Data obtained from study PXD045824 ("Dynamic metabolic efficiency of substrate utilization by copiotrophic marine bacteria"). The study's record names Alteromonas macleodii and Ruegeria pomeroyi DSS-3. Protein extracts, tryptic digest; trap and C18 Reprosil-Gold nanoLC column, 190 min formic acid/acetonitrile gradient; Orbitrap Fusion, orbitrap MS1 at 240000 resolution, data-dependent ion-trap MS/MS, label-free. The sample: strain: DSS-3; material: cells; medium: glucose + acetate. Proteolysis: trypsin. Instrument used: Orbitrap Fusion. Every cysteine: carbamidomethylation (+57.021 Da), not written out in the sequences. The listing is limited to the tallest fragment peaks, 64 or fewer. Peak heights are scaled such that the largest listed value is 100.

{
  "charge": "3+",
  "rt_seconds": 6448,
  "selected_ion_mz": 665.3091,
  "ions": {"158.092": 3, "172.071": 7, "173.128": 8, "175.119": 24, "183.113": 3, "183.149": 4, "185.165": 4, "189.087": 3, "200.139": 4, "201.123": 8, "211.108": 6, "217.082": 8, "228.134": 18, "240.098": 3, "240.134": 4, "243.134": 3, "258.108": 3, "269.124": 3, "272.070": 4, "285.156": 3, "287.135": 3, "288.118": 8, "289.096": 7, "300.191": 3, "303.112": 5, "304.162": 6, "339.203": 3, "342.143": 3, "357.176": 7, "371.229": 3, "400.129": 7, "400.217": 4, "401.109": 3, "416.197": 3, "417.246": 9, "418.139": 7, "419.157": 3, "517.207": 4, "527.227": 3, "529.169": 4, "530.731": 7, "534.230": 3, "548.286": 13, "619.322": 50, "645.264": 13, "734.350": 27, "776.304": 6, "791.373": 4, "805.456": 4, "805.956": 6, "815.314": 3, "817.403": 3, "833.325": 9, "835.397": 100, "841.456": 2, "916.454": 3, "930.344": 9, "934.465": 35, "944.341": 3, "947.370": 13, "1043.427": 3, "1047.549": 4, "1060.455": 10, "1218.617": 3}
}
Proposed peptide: VQECQMGNLVTDAMLER (prob. 0.99)
Modified residues: only the fixed ones | Calculated mass: 1992.9067 Da | Mass error: -0.6 ppm | Share of listed intensity explained: 87% | Taxon: Ruegeria pomeroyi | Measured neutral mass: 1992.905 Da
Marked peaks:
158.092  y1-NH3
172.071  int GN
173.128  int VT-CO
175.119  y1
183.113  int VT-H2O
189.087  int TD-CO
200.139  a2
201.123  int VT
211.108  b2-NH3
217.082  int TD
228.134  b2
240.098  int QE-H2O
243.134  int LE
258.108  int QE
285.156  int GNL
287.135  y2-NH3
288.118  int TDA
289.096  int CQ
303.112  int MGN
304.162  y2
357.176  b3
400.129  int QEC-H2O
400.217  y3-NH3
416.197  int MGNL
417.246  y3
418.139  int QEC
419.157  int TDAM
517.207  b4
548.286  y4
619.322  y5
645.264  b5
734.350  y6
776.304  b6
815.314  b7-H2O
833.325  b7
835.397  y7
916.454  y8-H2O
930.344  b8-NH3
934.465  y8
947.370  b8
1043.427  b9-NH3
1047.549  y9
1060.455  b9
1218.617  y11